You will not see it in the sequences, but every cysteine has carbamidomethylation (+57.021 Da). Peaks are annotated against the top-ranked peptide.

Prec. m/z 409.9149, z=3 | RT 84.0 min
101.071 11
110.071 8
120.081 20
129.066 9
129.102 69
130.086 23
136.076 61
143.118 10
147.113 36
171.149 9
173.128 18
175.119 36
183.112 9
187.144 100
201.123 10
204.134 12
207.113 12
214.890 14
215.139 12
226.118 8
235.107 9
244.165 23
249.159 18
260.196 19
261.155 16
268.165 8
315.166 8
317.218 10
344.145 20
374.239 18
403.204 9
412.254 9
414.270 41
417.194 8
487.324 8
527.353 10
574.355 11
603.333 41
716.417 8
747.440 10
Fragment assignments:
147.113,y1 +K
261.155,y2 +N
374.239,y3 +L
487.324,y4 +L
244.165,y4^2
574.355,y5 +S
215.139,b2 +TI
129.102,y1-18
130.086,y1-17
187.144,a2
Shortlist:
1. TIKPDVSLLNK (confidence 0.50)
2. TIKPDVSILNK (confidence 0.50)
The I/L forms fit the peaks equally well.

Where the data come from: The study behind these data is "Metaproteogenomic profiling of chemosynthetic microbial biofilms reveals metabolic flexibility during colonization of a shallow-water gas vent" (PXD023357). The protease here was trypsin.